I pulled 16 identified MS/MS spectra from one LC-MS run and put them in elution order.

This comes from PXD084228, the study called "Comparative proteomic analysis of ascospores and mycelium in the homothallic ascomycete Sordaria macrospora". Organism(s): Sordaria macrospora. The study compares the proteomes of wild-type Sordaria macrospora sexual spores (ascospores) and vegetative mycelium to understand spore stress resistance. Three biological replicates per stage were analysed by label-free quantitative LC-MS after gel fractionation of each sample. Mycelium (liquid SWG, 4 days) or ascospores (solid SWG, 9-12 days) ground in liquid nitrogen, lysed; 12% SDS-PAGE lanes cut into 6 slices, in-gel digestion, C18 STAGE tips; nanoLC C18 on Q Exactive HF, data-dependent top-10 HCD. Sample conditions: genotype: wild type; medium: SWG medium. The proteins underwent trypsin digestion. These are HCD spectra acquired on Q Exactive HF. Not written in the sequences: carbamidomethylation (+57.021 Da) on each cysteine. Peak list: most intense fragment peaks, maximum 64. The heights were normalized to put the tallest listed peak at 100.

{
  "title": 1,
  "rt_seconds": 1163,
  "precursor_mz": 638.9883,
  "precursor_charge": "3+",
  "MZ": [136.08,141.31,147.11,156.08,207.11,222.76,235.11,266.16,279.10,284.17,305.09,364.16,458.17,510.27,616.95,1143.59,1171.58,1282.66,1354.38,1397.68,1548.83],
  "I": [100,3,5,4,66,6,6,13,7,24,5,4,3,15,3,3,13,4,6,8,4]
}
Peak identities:
147.11: y1
284.17: y2
207.11: y3^2
510.27: y4
235.11: b2
266.16: y2-18
279.10: int(YD)
364.16: int(PEH)
136.08: Y immonium
What it could be:
1. AYDGNAGYQRPVLPEHK (confidence 90%)

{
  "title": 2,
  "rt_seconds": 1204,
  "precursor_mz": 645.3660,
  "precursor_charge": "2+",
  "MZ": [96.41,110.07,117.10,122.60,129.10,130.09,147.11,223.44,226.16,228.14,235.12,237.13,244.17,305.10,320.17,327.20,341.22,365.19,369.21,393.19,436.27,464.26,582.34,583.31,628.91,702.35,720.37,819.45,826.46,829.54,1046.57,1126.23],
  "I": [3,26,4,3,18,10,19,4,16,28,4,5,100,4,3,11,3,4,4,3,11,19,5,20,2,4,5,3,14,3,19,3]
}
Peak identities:
147.11: y1
244.17: y2
826.46: y8
228.14: b2
327.20: b3
464.26: b4
1046.57: b10
129.10: y1-18
130.09: y1-17
226.16: y2-18
436.27: a4
235.12: int(HP)
237.13: int(VH)
365.19: int(QVH)
369.21: int(PTGL)
393.19: int(HPTG)
583.31: int(PTGLVD)
110.07: H immonium
What it could be:
1. VQVHPTGLVDPK (confidence 90%)

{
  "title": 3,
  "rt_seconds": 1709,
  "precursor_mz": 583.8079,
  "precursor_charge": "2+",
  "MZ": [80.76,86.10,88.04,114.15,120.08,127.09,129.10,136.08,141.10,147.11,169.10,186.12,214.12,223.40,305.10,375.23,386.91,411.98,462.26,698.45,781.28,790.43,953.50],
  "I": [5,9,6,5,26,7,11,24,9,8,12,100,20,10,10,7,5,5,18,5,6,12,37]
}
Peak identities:
147.11: y1
462.26: y4
790.43: y7
953.50: y8
214.12: b2
129.10: y1-18
186.12: a2
86.10: L/I immonium
88.04: D immonium
136.08: Y immonium
What it could be:
1. NVYTNISLDK (confidence 99%)

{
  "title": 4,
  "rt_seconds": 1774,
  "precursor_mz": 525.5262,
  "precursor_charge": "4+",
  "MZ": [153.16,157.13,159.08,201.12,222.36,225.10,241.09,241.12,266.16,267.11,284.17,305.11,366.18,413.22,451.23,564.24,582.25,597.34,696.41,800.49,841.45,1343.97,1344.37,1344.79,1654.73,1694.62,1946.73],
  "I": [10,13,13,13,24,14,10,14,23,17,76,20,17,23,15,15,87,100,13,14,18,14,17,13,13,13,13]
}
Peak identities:
284.17: y2
413.22: y3
597.34: y5
696.41: y6
366.18: b3
582.25: b5
266.16: y2-18
564.24: b5-18
201.12: a2
225.10: int(SH)
267.11: int(EH)
What it could be:
1. (+42.01)-VSHSEPPKEDLAAVALEHK (confidence 90%)

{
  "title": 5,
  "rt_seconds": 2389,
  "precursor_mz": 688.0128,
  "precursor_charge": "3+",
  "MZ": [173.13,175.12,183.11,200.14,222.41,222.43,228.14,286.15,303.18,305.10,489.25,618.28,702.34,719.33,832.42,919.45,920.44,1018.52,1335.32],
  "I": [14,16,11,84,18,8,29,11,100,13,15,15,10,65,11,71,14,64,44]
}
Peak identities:
175.12: y1
303.18: y2
489.25: y4
618.28: y5
719.33: y6
832.42: y7
919.45: y8
1018.52: y9
228.14: b2
286.15: y2-17
200.14: a2
What it could be:
1. NLTTDNGQTVVSLTEADQR (confidence 90%)

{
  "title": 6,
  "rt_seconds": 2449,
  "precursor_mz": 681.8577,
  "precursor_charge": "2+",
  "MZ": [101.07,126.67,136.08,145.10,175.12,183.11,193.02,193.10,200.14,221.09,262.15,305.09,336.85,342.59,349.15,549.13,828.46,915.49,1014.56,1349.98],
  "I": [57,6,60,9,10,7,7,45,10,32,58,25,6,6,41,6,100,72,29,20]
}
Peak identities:
175.12: y1
262.15: y2
828.46: y8
915.49: y9
1014.56: y10
221.09: b2
349.15: b3
193.10: a2
101.07: Q immonium
136.08: Y immonium
What it could be:
1. GYQVSPGAILDSR (confidence 99%)

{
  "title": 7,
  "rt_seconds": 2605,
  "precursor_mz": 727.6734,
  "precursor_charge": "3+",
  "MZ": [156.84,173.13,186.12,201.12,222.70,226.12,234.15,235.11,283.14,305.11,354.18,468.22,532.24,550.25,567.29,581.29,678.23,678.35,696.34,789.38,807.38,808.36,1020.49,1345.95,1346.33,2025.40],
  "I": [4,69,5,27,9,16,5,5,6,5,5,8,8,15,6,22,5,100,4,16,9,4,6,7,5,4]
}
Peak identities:
234.15: y2
581.29: y5
678.35: y6
807.38: y7
1020.49: y9
201.12: b2
550.25: b5
789.38: y7-18
532.24: b5-18
173.13: a2
226.12: int(PQ)
235.11: int(FS)
283.14: int(PQG)
354.18: int(PQGA)
468.22: int(PQGAN)
What it could be:
1. SLFSDEEPQGANVEPPSYSK (confidence 90%)

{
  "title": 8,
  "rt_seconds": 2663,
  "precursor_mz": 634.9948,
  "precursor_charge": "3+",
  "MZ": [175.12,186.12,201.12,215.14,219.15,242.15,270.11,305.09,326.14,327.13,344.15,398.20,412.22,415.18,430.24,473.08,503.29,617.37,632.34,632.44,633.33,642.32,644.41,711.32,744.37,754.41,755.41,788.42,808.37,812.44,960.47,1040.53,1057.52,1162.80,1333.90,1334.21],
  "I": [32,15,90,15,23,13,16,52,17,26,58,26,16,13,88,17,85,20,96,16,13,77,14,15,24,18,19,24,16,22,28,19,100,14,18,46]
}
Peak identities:
175.12: y1
503.29: y5
632.34: y6
788.42: y8
960.47: y10
1057.52: y11
270.11: int(PGD)
327.13: int(PGDG)
What it could be:
1. VSNTIM(+15.99)ALPGDGVEGASLR (confidence 90%)

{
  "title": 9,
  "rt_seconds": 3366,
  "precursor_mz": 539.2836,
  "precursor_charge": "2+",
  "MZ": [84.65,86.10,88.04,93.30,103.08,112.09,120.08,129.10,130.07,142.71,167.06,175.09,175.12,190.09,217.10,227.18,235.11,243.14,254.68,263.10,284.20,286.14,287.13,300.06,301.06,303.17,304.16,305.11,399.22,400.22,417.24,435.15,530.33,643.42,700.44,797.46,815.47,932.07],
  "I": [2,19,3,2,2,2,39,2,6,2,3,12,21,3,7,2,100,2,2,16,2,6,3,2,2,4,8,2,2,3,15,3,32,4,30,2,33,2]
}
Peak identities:
175.12: y1
304.16: y2
417.24: y3
530.33: y4
643.42: y5
700.44: y6
815.47: y7
263.10: b2
435.15: b4
287.13: y2-17
400.22: y3-17
797.46: y7-18
88.04: a1
235.11: a2
227.18: int(LL)
243.14: int(IE)
284.20: int(GLL)
286.14: int(DGL)
399.22: int(DGLL)
86.10: L/I immonium
112.09: R-17 immonium
120.08: F immonium
What it could be:
1. DFDGLLIER (confidence 99%)

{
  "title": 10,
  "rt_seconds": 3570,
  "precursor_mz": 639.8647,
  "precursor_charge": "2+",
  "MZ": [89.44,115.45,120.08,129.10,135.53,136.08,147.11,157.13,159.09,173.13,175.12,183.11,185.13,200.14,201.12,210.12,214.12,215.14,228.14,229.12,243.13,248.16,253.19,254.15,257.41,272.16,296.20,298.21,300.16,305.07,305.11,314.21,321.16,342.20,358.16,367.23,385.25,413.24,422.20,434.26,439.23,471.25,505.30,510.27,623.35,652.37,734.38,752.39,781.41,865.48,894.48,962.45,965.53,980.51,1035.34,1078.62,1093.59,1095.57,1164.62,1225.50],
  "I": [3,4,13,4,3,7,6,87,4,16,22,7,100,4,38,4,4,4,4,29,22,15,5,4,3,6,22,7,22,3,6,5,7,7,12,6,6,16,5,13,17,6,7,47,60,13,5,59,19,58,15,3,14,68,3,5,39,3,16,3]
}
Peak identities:
147.11: y1
248.16: y2
434.26: y4
505.30: y5
652.37: y6
781.41: y7
894.48: y8
965.53: y9
1078.62: y10
201.12: b2
314.21: b3
385.25: b4
129.10: y1-18
439.23: y8-17^2
183.11: b2-18
296.20: b3-18
367.23: b4-18
173.13: a2
254.15: int(SLA-18)
272.16: int(SLA)
120.08: F immonium
What it could be:
1. LSLALEFASVTK (confidence 90%)
Likely also present: LALDLEIATYR, charge 2, m/z 639.36; its peaks: y1 175.12, b2 185.13, b3 298.21, b4 413.24, y4 510.27, y5 623.35, y6 752.39, y7 865.48, y8 980.51, y9 1093.59, y10 1164.62

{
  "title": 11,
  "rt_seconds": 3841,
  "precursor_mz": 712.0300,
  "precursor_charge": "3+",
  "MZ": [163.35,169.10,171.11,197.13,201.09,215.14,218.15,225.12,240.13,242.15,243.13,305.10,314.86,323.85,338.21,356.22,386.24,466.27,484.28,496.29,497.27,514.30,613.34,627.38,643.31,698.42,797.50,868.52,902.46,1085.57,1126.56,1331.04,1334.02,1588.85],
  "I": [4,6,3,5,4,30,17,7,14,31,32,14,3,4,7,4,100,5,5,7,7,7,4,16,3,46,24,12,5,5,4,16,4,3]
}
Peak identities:
218.15: y2
386.24: y4
514.30: y5
627.38: y6
698.42: y7
797.50: y8
868.52: y9
1085.57: y11
243.13: b2
356.22: b3
484.28: b4
902.46: b8
497.27: y5-17
225.12: b2-18
338.21: b3-18
466.27: b4-18
613.34: b5-18
215.14: a2
169.10: int(PA)
171.11: int(AV)
201.09: int(AE)
240.13: int(PAA)
242.15: int(LQ)
What it could be:
1. ELLQFAEAM(+15.99)GCAVALQPAAK (confidence 99%)

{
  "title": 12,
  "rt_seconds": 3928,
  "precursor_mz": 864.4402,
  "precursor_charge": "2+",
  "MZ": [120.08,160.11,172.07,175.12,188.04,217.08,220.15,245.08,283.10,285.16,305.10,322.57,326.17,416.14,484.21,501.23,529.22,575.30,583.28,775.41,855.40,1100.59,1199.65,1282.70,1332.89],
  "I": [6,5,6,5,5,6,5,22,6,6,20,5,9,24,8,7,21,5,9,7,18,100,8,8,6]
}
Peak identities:
575.30: y5
775.41: y7
1100.59: y10
1199.65: y11
245.08: b2
416.14: b4
529.22: b5
217.08: a2
501.23: a5
172.07: int(GN)
285.16: int(GNL)
326.17: int(PID)
What it could be:
1. DEGNLVPIDSLAEEVK (confidence 90%)

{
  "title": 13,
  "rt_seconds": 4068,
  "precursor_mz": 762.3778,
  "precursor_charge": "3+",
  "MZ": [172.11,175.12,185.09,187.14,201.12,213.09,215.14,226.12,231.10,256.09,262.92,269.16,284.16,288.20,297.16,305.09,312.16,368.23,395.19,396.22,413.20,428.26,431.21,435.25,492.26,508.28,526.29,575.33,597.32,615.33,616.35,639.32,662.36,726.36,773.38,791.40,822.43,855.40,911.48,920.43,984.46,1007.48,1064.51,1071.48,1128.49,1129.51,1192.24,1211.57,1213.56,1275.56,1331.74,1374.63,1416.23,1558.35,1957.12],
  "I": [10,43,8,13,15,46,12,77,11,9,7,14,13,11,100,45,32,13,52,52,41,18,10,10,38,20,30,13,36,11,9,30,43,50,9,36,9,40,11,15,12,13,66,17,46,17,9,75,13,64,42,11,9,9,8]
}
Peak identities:
175.12: y1
288.20: y2
492.26: y4
639.32: y5
726.36: y6
855.40: y7
984.46: y8
1071.48: y9
1128.49: y10
1275.56: y11
1374.63: y12
231.10: b2
431.21: b4
615.33: b6
911.48: b10
428.26: y4-64
662.36: y6-64
791.40: y7-64
1007.48: y9-64
1211.57: y11-64
213.09: b2-18
312.16: b3-18
413.20: b4-18
526.29: b5-18
597.32: b6-18
822.43: b9-18
187.14: int(TL-28)
201.12: int(TV)
215.14: int(TL)
226.12: int(APG)
297.16: int(APGA)
396.22: int(PGAAV)
What it could be:
1. ETVTLAPGAAVFGSEESFGM(+15.99)IR (confidence 99%)

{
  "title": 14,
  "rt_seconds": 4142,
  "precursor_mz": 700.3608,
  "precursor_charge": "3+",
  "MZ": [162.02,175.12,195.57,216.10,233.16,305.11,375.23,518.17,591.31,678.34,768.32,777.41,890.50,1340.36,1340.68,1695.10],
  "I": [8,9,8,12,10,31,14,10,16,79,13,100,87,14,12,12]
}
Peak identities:
175.12: y1
375.23: y3
591.31: y5
678.34: y6
777.41: y7
890.50: y8
768.32: b7
233.16: a2
216.10: int(TN)
What it could be:
1. FLM(+15.99)SSGELTNILVSTDVTR (confidence 90%)

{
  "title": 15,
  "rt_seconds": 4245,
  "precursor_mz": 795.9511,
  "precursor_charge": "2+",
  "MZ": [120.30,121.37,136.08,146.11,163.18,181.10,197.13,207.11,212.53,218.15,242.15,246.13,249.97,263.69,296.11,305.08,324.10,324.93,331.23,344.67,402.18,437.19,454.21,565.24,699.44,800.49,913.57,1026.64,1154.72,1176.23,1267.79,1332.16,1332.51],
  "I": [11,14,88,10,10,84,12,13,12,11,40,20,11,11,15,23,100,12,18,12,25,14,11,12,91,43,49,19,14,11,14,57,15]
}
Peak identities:
218.15: y2
331.23: y3
699.44: y7
800.49: y8
913.57: y9
1026.64: y10
1154.72: y11
1267.79: y12
324.10: b2
437.19: b3
565.24: b4
296.11: a2
242.15: int(LQ)
402.18: int(CLQ)
136.08: Y immonium
What it could be:
1. YCLQLLTPASILAK (confidence 99%)

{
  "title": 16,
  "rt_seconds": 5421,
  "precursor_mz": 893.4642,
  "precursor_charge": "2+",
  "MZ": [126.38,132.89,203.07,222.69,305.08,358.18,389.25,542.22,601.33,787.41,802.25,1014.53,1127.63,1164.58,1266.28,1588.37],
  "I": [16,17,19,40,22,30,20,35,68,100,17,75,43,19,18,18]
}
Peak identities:
389.25: y3
601.33: y5
787.41: y6
1014.53: y8
1127.63: y9
358.18: b3
542.22: b5-18
203.07: int(DS)
What it could be:
1. (-17.03)-QFVDSVINIWPDLTR (confidence 90%)